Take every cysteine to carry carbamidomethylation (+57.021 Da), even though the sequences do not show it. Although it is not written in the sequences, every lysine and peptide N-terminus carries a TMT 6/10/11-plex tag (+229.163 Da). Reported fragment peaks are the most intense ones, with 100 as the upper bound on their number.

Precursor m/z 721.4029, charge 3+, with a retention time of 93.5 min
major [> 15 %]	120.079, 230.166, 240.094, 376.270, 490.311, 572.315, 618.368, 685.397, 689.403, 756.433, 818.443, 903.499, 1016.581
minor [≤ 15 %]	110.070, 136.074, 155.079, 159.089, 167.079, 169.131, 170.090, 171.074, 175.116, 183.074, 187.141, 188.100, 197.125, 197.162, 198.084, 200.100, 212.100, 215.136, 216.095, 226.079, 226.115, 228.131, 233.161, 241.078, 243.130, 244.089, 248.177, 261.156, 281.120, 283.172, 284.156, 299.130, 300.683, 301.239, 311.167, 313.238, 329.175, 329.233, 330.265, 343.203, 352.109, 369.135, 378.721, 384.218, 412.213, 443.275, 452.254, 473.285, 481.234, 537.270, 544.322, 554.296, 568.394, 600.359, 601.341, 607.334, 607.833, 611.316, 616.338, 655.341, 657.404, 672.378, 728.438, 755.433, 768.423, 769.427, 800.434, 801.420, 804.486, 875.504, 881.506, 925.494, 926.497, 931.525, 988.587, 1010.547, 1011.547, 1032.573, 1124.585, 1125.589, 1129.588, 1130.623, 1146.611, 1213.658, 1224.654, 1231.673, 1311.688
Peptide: VNEIAFINTLEAQNK
P(correct): 99%
Other contenders: none close
Calculated mass: 2161.2149 Da
Precursor error: -12.9 ppm
Explained intensity: 77%
Protein match: S phase cyclin A-associated protein in the ER (Scaper, F8VQ70)
Residues: 622-636
Fragment ions: 376.27 [y1], 490.31 [y2], 618.37 [y3], 689.40 [y4], 818.44 [y5], 931.53 [y6], 1032.57 [y7], 1146.61 [y8], 329.23 [b1], 443.28 [b2], 572.32 [b3], 685.40 [b4], 756.43 [b5], 903.50 [b6], 1016.58 [b7], 1130.62 [b8], 1231.67 [b9], 473.29 [y2-NH3], 600.36 [y3-H2O], 601.34 [y3-NH3], 672.38 [y4-NH3], 800.43 [y5-H2O], 801.42 [y5-NH3], 1129.59 [y8-NH3], 1213.66 [b9-H2O], 301.24 [a1], 544.32 [a3], 657.40 [a4], 728.44 [a5], 875.50 [a6], 988.59 [a7], 187.14 [int(TL-CO)], 188.10 [int(NT-CO)], 197.13 [int(TL-H2O)], 198.08 [int(NT-H2O)], 200.10 [int(AQ)], 215.14 [int(TL)], 216.10 [int(NT)], 226.08 [int(NE-H2O)], 228.13 [int(IN)], 233.16 [int(FI-CO)], 243.13 [int(EI)], 244.09 [int(NE)], 261.16 [int(FI)], 311.17 [int(INT-H2O)], 329.18 [int(INT)], 120.08 [immonium F], 230.17 [whole tag]

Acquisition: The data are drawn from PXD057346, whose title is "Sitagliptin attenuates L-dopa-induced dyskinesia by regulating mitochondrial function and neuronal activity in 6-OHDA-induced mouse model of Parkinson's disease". The sample derives from Mus musculus. Conditions of this sample: run type: fraction series; material: striatum; mixed conditions: vehicle + L-dopa and sitagliptin + L-dopa; fraction: fraction 07. Proteolysis: trypsin. The instrument was Orbitrap Exploris 240, and the fragmentation method was HCD.